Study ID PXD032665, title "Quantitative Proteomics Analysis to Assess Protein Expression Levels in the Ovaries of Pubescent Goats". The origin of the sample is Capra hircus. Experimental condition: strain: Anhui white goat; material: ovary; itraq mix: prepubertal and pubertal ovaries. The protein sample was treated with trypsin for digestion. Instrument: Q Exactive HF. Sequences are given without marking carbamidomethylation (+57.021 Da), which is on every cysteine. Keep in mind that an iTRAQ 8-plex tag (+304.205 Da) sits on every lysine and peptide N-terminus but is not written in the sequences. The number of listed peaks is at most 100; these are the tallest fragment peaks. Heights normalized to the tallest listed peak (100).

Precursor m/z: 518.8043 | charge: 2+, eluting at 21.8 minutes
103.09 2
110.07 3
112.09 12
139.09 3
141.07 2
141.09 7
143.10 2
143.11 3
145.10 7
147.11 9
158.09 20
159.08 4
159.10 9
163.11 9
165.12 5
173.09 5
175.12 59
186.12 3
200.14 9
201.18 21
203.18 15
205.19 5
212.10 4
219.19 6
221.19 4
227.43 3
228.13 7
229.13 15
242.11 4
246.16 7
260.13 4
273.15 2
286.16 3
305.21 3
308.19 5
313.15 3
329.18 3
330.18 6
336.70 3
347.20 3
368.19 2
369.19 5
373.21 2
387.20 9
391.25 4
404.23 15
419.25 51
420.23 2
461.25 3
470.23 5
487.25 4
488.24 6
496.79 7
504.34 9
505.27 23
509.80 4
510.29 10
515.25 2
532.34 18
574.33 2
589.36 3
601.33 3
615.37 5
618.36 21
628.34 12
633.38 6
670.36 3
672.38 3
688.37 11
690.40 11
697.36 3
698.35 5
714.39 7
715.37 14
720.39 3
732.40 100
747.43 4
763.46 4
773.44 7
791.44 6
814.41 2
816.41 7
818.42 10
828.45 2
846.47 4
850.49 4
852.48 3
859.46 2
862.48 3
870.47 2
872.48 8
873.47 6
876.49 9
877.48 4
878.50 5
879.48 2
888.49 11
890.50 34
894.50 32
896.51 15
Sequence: NLTGTAR (prob. 0.99)
Molecular formula: C36[13C]7H77N14[15N]O14 | Error: -3.8 ppm | Bonds covered: 6 of 6 | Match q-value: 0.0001
Fragment annotation: 112.09 imm. R-NH3, 158.09 y1-NH3, 175.12 y1, 229.13 y2-NH3, 246.16 y2, 305.21 whole tag, 329.18 y3-H2O, 330.18 y3-NH3, 347.20 y3, 387.20 y4-NH3, 391.25 a1, 404.23 y4, 419.25 b1, 487.25 y5-H2O, 488.24 y5-NH3, 504.34 a2, 505.27 y5, 509.80 precursor-H2O²⁺, 510.29 precursor-NH3²⁺, 532.34 b2, 601.33 y6-NH3, 615.37 b3-H2O, 618.36 y6, 633.38 b3, 690.40 b4, 763.46 a5, 773.44 b5-H2O, 791.44 b5, 862.48 b6